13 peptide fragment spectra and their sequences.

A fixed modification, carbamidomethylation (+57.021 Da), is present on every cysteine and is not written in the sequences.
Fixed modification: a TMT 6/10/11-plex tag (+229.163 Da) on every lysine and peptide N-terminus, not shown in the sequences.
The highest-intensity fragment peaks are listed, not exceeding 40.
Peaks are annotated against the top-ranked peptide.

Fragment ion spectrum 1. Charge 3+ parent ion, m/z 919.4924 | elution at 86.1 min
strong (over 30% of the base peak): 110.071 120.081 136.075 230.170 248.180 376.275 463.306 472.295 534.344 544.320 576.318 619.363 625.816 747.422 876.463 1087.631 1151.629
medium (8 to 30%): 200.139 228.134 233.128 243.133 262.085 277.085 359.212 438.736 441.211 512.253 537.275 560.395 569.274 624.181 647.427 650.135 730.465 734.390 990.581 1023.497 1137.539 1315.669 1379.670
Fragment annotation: F immonium at 120.081; Y immonium at 136.075; int(NI-CO) at 200.139; int(NI) at 228.134; intact tag at 230.170; int(IE) at 243.133; int(M(ox)N) at 262.085; int(EM(ox)) at 277.085; b1 at 359.212; y1 at 376.275; y2 at 463.306; b2 at 472.295; y3 at 534.344; y8-CH4SO++ at 544.320; y8++ at 576.318; b3 at 619.363; y4 at 647.427; y5-CH4SO at 730.465; b4 at 747.422; b5 at 876.463; y7-CH4SO at 990.581; b6 at 1023.497; y8-CH4SO at 1087.631; b7 at 1137.539; y8 at 1151.629; b9-CH4SO at 1315.669; b9 at 1379.670
Best candidate: ELFQEM(ox)NIELIPPYM(ox)IASK - 0.99
Modified residues: oxidation on M6 and oxidation on M15 | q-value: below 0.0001 | Protein match: Actin-like protein 6A (Actl6a, Q9Z2N8) | Residues: 208-226 | Organism: Mus musculus | Residues the ladder does not order: I8-E9, P12-M15

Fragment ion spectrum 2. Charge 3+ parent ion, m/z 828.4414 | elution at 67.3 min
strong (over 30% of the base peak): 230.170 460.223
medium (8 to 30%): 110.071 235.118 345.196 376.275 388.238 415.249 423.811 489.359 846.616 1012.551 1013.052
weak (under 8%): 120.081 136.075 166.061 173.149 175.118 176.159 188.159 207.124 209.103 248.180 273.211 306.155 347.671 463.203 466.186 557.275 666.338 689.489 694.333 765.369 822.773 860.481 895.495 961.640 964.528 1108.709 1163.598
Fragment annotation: H immonium at 110.071; F immonium at 120.081; Y immonium at 136.075; int(PH-CO) at 207.124; int(HA) at 209.103; intact tag at 230.170; int(PH) at 235.118; int(PHA) at 306.155; b1 at 345.196; b4++ at 347.671; y1 at 376.275; y3++ at 423.811; b2 at 460.223; b6++ at 463.203; int(PHAC) at 466.186; y2 at 489.359; b3 at 557.275; a4 at 666.338; b4 at 694.333; b5 at 765.369; parent-NH3+++ at 822.773; y3 at 846.616; y11++ at 895.495; y4 at 961.640; y13++ at 1012.551; y13++ iso1 at 1013.052; y5 at 1108.709
Best candidate: DDPHACYSTVFDKLK - 0.99
Modified residues: only the fixed ones | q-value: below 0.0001 | Protein match: Albumin (ALB, P02769) | Residues: 387-401 | Organism: Bos taurus | Residues the ladder does not order: Y7-V10

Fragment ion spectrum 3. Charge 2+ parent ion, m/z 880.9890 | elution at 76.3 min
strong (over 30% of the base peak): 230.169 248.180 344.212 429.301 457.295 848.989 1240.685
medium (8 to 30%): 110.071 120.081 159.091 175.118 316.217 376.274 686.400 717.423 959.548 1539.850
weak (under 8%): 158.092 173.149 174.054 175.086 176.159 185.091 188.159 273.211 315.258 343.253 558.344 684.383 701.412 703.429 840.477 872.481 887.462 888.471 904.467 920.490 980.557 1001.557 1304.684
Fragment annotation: y1-NH3 at 158.092; y1 at 175.118; intact tag at 230.169; a1 at 316.217; b1 at 344.212; a2 at 429.301; b2 at 457.295; y6 at 717.423; parent-CH4SO++ at 848.989; parent-NH3++ at 872.481; y8 at 959.548; b7-CH4SO at 980.557; y11-CH4SO at 1240.685; y11 at 1304.684
Best candidate: NIPM(ox)TLELLQSTR - 0.90
Modified residues: oxidation on M4 | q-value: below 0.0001 | Protein match: Transcription elongation factor A protein 1 (Tcea1, P10711) | Residues: 33-45 | Organism: Mus musculus | Residues the ladder does not order: P3-T5, L6-E7, L8-T12

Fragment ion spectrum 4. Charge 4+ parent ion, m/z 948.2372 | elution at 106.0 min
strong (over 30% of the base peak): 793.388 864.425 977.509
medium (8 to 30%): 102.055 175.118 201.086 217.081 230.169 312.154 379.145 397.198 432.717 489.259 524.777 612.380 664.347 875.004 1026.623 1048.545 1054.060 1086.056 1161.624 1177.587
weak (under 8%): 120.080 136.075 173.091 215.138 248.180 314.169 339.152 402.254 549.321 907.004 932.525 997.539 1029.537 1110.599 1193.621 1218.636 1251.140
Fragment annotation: E immonium at 102.055; F immonium at 120.080; Y immonium at 136.075; int(EA-CO) at 173.091; y1 at 175.118; int(EA) at 201.086; int(TL) at 215.138; int(DT) at 217.081; intact tag at 230.169; int(EAI) at 314.169; b2 at 402.254; b3 at 549.321; y5-CH4SO at 612.380; b4 at 664.347; b5 at 793.388; b6 at 864.425; y13-CH4SO++ at 875.004; y13++ at 907.004; b7 at 977.509; y9-CH4SO at 1026.623; b8 at 1048.545; y16-CH4SO++ at 1054.060; y16++ at 1086.056; b9 at 1177.587
Best candidate: TAFDEAIAELDTLNEDSYKDSTLIM(ox)QLLR - 0.90
Modified residues: oxidation on M25 | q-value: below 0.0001 | Protein match: 14-3-3 protein theta (Ywhaq, P68254) | Residues: 194-222 | Organism: Mus musculus | Residues the ladder does not order: T1-A2, L10-L13, N14-D16, S17-L28

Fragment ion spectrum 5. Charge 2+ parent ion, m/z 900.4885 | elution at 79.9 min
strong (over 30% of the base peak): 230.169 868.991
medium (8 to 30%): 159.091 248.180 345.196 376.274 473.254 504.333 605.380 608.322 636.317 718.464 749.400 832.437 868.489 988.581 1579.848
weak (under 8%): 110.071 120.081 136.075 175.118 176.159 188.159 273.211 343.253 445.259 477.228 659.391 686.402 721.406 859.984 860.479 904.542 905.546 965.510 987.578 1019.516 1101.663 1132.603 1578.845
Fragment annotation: Y immonium at 136.075; W immonium at 159.091; intact tag at 230.169; b1 at 345.196; y1 at 376.274; a2 at 445.259; b2 at 473.254; y2 at 504.333; y3 at 605.380; a3 at 608.322; b3 at 636.317; y4 at 718.464; a4 at 721.406; b4 at 749.400; b5-CH4SO at 832.437; parent-CH4SO++ at 868.489; y5 at 904.542; y6-CH4SO at 987.578
Best candidate: DQYLM(ox)WLTQK - 0.99
Modified residues: oxidation on M5 | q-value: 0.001 | Protein match: Phosphatidylinositol 3-kinase regulatory subunit alpha (Pik3r1, P26450) | Residues: 578-587 | Organism: Mus musculus | Residues the ladder does not order: none

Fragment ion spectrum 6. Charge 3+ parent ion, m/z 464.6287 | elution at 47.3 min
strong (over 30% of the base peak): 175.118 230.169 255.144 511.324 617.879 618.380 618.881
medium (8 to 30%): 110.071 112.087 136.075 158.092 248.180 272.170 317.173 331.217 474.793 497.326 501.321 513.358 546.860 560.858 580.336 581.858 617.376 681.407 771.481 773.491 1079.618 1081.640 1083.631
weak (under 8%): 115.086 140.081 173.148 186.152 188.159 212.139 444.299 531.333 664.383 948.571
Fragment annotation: R-NH3 immonium at 112.087; Y immonium at 136.075; y1-NH3 at 158.092; y1 at 175.118; intact tag at 230.169; y2-NH3 at 255.144; y2 at 272.170; b1 at 331.217; b2 at 444.299; y6++ at 474.793; b3 at 501.321; b5++ at 511.324; y7++ at 531.333; b6++ at 560.858; b4 at 664.383; y6 at 948.571
Best candidate: TIGYKVPR - 0.99
Modified residues: only the fixed ones | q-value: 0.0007 | Residues the ladder does not order: none

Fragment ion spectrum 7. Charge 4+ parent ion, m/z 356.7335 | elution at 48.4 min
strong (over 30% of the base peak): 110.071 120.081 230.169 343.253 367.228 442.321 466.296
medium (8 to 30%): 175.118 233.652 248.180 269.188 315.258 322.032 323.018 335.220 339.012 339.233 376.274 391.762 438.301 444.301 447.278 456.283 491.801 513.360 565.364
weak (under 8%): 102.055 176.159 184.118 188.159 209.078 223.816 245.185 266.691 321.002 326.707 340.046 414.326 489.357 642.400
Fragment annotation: E immonium at 102.055; H immonium at 110.071; y1 at 175.118; y3+++ at 223.816; intact tag at 230.169; y2++ at 266.691; a1 at 315.258; y3-NH3++ at 326.707; y3++ at 335.220; b1 at 343.253; y4++ at 391.762; a2 at 414.326; b2 at 442.321; y5-H2O++ at 447.278; y5++ at 456.283; y6++ at 491.801; b3 at 513.360; b4 at 642.400
Best candidate: LVAELHKR - 0.99
Modified residues: only the fixed ones | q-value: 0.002 | Protein match: Dimethyladenosine transferase (Dimt1, Q9D0D4) | Residues: 90-97 | Organism: Mus musculus | Residues the ladder does not order: none

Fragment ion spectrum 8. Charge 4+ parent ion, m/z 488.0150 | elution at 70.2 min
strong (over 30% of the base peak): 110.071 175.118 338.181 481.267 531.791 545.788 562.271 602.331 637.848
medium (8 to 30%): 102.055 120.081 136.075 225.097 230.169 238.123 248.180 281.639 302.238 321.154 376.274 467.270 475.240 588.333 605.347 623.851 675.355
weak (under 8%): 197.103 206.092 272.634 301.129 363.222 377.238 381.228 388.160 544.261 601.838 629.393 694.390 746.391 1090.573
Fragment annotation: E immonium at 102.055; H immonium at 110.071; F immonium at 120.081; Y immonium at 136.075; y1 at 175.118; int(SH-CO) at 197.103; int(SH) at 225.097; intact tag at 230.169; y3++ at 238.123; y4-H2O++ at 272.634; y4++ at 281.639; int(HY) at 301.129; y2-NH3 at 321.154; y2 at 338.181; b1 at 377.238; b4++ at 381.228; int(SHY) at 388.160; y3 at 475.240; b6++ at 481.267; y4-H2O at 544.261; b7++ at 545.788; y4 at 562.271; b8++ at 602.331; b3 at 605.347; b9++ at 637.848; y5 at 675.355; b10++ at 694.390; y6 at 746.391; b7 at 1090.573
Best candidate: FLDRAEELALSHYR - 0.99
Modified residues: only the fixed ones | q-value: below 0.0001 | Protein match: Spermatogenesis-defective protein 39 homolog (Vipas39, Q8BGQ1) | Residues: 244-257 | Organism: Mus musculus | Residues the ladder does not order: L2-D3, A5-E6

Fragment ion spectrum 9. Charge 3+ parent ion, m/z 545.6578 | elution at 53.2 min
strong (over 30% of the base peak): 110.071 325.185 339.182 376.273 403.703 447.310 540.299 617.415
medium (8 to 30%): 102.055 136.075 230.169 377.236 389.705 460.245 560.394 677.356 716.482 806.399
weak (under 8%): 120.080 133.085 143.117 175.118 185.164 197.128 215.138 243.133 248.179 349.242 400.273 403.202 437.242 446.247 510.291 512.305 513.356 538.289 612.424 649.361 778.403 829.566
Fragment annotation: E immonium at 102.055; H immonium at 110.071; F immonium at 120.080; Y immonium at 136.075; int(EL-CO) at 215.138; intact tag at 230.169; int(EL) at 243.133; b3++ at 339.182; a1 at 349.242; y1 at 376.273; b1 at 377.236; b4++ at 403.703; y2 at 447.310; b5++ at 460.245; a2 at 512.305; b7++ at 538.289; b2 at 540.299; y3 at 560.394; y4 at 617.415; a3 at 649.361; b3 at 677.356; y5 at 716.482; a4 at 778.403; b4 at 806.399; y6 at 829.566
Best candidate: FYHELVGLAK - 0.99
Modified residues: only the fixed ones | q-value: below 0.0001 | Protein match: Rho GTPase-activating protein 45 (Arhgap45, Q3TBD2) | Residues: 846-855 | Organism: Mus musculus | Residues the ladder does not order: none

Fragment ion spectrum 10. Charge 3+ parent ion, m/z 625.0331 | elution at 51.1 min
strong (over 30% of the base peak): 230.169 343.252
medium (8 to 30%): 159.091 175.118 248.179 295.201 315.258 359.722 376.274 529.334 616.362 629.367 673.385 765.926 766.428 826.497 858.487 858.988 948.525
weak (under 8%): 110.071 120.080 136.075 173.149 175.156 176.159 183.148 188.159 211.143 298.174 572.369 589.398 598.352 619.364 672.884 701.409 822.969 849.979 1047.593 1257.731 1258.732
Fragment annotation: W immonium at 159.091; y1 at 175.118; int(PL-CO) at 183.148; int(PL) at 211.143; intact tag at 230.169; y3++ at 295.201; int(SPL) at 298.174; a1 at 315.258; b1 at 343.252; y4++ at 359.722; b2 at 529.334; y3-NH3 at 572.369; y3 at 589.398; b3-H2O at 598.352; b3 at 616.362; y9++ at 629.367; y10++ at 672.884; y10++ iso1 at 673.385; y4-NH3 at 701.409; y11++ at 765.926; y11++ iso1 at 766.428; b5 at 826.497; y6 at 948.525; y7 at 1047.593; y9 at 1257.731; y9 iso1 at 1258.732
Best candidate: IWSPLVTEEGKR - 0.99
Modified residues: only the fixed ones | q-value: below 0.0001 | Protein match: PDZ and LIM domain protein 1 (Pdlim1, O70400) | Residues: 88-99 | Organism: Mus musculus | Residues the ladder does not order: P4-L5, T7-E8, G10-K11

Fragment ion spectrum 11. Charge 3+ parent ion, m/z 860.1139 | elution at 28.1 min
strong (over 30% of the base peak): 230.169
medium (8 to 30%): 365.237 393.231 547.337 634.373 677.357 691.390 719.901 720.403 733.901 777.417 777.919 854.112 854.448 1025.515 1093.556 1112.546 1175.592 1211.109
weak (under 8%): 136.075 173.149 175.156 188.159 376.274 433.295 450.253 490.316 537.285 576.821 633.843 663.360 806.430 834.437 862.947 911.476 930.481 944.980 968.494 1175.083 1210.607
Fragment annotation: Y immonium at 136.075; intact tag at 230.169; a1 at 365.237; y1 at 376.274; b1 at 393.231; y2 at 433.295; b2 at 450.253; y3 at 490.316; b3 at 537.285; y4 at 547.337; b8++ at 576.821; b10++ at 633.843; y5 at 634.373; b11++ at 677.357; y6 at 691.390; b12++ at 733.901; b13++ at 777.417; b13++ iso1 at 777.919; b15++ at 834.437; parent-H2O+++ at 854.112; y7 at 854.448; b16++ at 862.947; y8 at 911.476; y9 at 968.494; y10 at 1025.515; y22++ at 1093.556; y11 at 1112.546
Best candidate: YGSGGGSKGGSISGGGYGSGGGK - 0.99
Modified residues: only the fixed ones | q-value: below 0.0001 | Protein match: Keratin, type II cytoskeletal 2 epidermal (KRT2, P35908) | Residues: 573-595 | Organism: Homo sapiens | Residues the ladder does not order: G4-K8

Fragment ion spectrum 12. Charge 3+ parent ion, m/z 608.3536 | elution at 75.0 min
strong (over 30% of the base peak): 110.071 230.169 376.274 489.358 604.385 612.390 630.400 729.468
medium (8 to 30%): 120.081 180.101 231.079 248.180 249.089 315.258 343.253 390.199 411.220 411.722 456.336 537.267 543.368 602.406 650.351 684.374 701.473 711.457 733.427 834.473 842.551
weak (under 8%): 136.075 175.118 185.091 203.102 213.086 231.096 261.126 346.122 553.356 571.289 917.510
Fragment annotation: int(TE-CO) at 203.102; int(TE-H2O) at 213.086; intact tag at 230.169; int(M(ox)T-H2O) at 231.079; int(TE) at 231.096; int(M(ox)T) at 249.089; int(IM(ox)) at 261.126; a1 at 315.258; b1 at 343.253; int(TED) at 346.122; y1 at 376.274; b2 at 456.336; y2 at 489.358; b3 at 543.368; a4 at 602.406; y3 at 604.385; b4-H2O at 612.390; b4 at 630.400; a5 at 701.473; b5-H2O at 711.457; b5 at 729.468; y4 at 733.427; y5 at 834.473; b6 at 842.551; y6-CH4SO at 917.510
Best candidate: IISSVIM(ox)TEDIK - 0.99
Modified residues: oxidation on M7 | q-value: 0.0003 | Protein match: Eukaryotic translation initiation factor 4 gamma 1 (Eif4g1, Q6NZJ6) | Residues: 719-730 | Organism: Mus musculus | Residues the ladder does not order: none

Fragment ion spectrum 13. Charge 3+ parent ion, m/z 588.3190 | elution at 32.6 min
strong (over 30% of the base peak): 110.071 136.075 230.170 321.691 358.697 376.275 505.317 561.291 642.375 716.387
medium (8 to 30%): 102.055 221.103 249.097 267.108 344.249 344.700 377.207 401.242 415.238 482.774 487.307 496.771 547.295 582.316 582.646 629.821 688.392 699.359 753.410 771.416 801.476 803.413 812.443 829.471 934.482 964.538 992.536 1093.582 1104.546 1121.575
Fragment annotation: E immonium at 102.055; H immonium at 110.071; Y immonium at 136.075; intact tag at 230.170; int(EH-H2O) at 249.097; int(EH) at 267.108; y3++ at 321.691; b5++ at 358.697; y1 at 376.275; y4-H2O++ at 377.207; b6++ at 415.238; y2-H2O at 487.307; b7++ at 496.771; y2 at 505.317; b8++ at 561.291; parent-H2O+++ at 582.316; parent-NH3+++ at 582.646; b9++ at 629.821; y3 at 642.375; a5 at 688.392; b5-NH3 at 699.359; b5 at 716.387; y4-H2O at 753.410; y4 at 771.416; a6 at 801.476; b6-NH3 at 812.443; b6 at 829.471; y5 at 934.482; a7 at 964.538; b7 at 992.536; a8 at 1093.582; b8-NH3 at 1104.546; b8 at 1121.575
Best candidate: RGSGELYEHEK - 0.99
Modified residues: only the fixed ones | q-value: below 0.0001 | Residues the ladder does not order: R1-E5

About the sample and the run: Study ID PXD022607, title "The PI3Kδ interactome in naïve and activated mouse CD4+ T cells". Sample: Mus musculus. Affinity purification of biotin-tagged PI3K p110δ from primary mouse CD4+ T cells, compared with control purifications from BirA-only mice, identifies the p110δ interactome. Purifications from unstimulated and TCR-stimulated cells were compared, and the interactome of naïve CD4+ T cells was compared with that of IL-2-expanded T cell blasts. Three independent experiments were TMT10plex-labelled and pooled. Recorded for this sample: material: CD4+ T cell blasts; extract: streptavidin affinity purification; mixed: p110δ-AviTag vs control pull-down, unstimulated vs TCR-stimulated. Enzymatic digestion was performed using trypsin. Tandem mass spectra were obtained on Q Exactive Plus by means of HCD fragmentation.